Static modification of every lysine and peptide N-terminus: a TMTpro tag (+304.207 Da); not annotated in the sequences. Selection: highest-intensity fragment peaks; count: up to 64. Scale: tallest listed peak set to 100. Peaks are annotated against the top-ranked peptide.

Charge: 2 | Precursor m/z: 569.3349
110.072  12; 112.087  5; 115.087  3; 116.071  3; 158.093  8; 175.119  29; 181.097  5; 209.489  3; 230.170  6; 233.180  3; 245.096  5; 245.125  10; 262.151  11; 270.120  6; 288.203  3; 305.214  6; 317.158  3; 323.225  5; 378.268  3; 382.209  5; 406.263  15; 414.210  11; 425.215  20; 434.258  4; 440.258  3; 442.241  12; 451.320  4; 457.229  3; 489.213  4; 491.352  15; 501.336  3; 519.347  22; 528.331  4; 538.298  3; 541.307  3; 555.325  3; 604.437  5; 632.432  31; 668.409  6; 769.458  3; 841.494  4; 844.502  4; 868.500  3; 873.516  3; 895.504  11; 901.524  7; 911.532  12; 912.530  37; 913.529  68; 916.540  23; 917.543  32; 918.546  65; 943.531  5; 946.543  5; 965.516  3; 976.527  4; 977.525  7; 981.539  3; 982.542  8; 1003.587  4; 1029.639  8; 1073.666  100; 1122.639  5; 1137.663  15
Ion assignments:
m/z 175.119: y1
m/z 262.151: y2
m/z 406.263: b1
m/z 519.347: b2
m/z 632.432: b3
m/z 158.093: y1-NH3
m/z 245.125: y2-NH3
m/z 442.241: y4-CH4SO
m/z 489.213: y4-NH3
m/z 555.325: y5-CH4SO
m/z 668.409: y6-CH4SO
m/z 501.336: b2-H2O
m/z 378.268: a1
m/z 491.352: a2
m/z 604.437: a3
m/z 1137.663: prec
m/z 112.087: immonium R-NH3
m/z 305.214: cleaved tag
ID: TILPM[Oxidation]SR (prob. 0.95)
Theoretical neutral mass: 1136.6548 Da; Explained intensity: 27%; Precursor neutral mass: 1136.655 Da

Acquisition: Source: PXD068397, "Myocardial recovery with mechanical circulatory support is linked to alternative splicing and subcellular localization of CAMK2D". The sample material stems from Homo sapiens. The protein sample was treated with trypsin for digestion. Acquired on Q Exactive HF-X. Fragment m/z values are singly charged equivalents where a charge could be assigned, and as recorded otherwise.